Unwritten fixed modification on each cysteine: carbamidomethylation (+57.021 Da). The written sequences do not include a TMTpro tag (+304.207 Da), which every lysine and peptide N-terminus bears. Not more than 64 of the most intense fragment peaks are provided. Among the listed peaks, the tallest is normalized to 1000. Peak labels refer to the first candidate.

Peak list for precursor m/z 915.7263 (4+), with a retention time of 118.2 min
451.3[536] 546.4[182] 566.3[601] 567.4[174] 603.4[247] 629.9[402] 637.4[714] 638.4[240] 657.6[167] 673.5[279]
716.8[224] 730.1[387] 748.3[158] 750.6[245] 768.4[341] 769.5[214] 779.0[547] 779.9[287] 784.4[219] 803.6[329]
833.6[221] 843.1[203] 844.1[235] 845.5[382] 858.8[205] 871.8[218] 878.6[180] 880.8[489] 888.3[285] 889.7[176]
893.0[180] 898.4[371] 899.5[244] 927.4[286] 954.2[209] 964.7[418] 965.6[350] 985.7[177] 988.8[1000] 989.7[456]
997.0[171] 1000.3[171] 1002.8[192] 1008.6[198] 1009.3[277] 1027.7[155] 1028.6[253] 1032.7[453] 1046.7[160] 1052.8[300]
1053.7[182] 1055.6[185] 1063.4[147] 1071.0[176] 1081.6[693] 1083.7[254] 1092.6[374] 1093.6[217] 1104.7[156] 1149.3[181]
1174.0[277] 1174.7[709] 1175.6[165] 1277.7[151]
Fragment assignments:
451.3,y1 +K
566.3,y2 +D
637.4,y3 +A
768.4,y4 +M
1028.6,y6 +M[+15.9949]L
657.6,y9^2 +GEV
779.0,y11^2 +GW
843.1,y12^2 +Q
1092.6,y16^2
1149.3,y17^2 +L
833.6,b5
1104.7,b8 +AAE
988.8,b16^2
1052.8,b17^2 +Q
1174.0,b19^2 +GW
567.4,y2 isotope
638.4,y3 isotope
769.5,y4 isotope
Proposed peptides:
- STNLLAAETASLEEQLQGWGEVM[+15.9949]LMADK 50%
- STNLLAAETASLEEQLQGWGEVMLM[+15.9949]ADK 45%
Too few site-determining ions to place the modification firmly.
Source protein: ADP-ribosylation factor-like protein 6-interacting protein 1 (ARL6IP1, Q15041); Neutral mass: 3658.876 Da

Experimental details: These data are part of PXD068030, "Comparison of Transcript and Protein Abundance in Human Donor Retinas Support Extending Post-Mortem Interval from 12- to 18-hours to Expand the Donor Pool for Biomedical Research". The sample under study is from Homo sapiens. The protein sample was treated with trypsin for digestion. Spectra from Orbitrap Eclipse, fragmentation method CID. MS2 resolution: low (0.5 m/z tolerance).